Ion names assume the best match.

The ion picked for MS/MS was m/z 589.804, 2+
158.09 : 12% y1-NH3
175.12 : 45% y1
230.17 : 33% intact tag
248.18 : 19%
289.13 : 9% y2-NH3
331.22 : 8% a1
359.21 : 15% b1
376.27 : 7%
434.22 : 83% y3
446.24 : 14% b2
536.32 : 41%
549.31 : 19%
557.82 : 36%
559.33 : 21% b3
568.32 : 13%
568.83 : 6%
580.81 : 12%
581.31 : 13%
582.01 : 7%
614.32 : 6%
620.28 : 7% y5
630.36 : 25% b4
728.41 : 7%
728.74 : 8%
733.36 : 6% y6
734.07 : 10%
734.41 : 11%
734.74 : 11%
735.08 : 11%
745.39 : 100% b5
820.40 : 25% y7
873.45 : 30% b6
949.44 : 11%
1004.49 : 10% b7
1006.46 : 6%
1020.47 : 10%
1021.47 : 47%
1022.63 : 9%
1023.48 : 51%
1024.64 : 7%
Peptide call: (tmt)-ESIADQMR
Match probability: 99%
Other possibilities: none close
Modifications: a TMT 6/10/11-plex tag on the N-terminus; Formula: C45[13C]4H84N13[15N]O17S; Calculated monoisotopic mass: 1177.5964 Da; Intensity explained: 54%; Protein: Acetyl-CoA carboxylase-like protein (CTHT_0021690, G0S3L5); Protein positions: 2250-2257; Taxon: Chaetomium thermophilum; Neutral mass: 1177.593 Da; Residues whose order the peaks leave open: none

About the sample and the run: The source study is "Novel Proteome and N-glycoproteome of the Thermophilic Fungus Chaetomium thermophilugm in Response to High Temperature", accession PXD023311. Sample organism: Thermochaetoides thermophila. Sample conditions: strain: CGMCC 3.17990; material: mycelium; medium: CCM medium; time: 3 days growth; temperature: 30, 50 and 55 °C mixed in one TMT set; fraction: 7. The proteins had been digested by trypsin. Measured on Q Exactive Plus (HCD).